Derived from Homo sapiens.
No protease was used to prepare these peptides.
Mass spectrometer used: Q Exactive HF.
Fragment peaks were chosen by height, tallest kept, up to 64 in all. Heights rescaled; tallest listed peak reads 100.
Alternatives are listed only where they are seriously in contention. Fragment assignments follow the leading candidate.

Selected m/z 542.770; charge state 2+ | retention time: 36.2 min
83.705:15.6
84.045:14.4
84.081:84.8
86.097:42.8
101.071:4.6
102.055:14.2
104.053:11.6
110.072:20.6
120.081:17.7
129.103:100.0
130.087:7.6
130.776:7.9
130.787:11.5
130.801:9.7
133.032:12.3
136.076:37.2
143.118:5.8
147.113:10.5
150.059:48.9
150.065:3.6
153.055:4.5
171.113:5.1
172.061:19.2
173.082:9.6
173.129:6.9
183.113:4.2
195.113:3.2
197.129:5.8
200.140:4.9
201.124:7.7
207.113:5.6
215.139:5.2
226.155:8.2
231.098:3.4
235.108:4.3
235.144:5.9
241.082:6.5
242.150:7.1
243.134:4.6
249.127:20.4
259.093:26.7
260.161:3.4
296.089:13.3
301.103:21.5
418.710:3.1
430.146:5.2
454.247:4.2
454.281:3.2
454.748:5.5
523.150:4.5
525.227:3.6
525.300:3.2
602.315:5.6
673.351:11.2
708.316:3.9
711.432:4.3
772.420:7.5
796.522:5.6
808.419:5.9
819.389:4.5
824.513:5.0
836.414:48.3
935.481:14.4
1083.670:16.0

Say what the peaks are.
150.059: y1 +M, 249.127: y2 +V, 602.315: b5, 673.351: b6 +A, 836.414: b7 +Y, 418.710: b7 2+, 935.481: b8 +V, 819.389: b7-NH3, 808.419: a7, 84.045: E-H2O immonium, 84.081: K-NH3 immonium, 102.055: E immonium, 104.053: M immonium, 136.076: Y immonium

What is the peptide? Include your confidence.
KSKEEAYVM
Confidence: 0.99

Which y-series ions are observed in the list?
y1 and y2.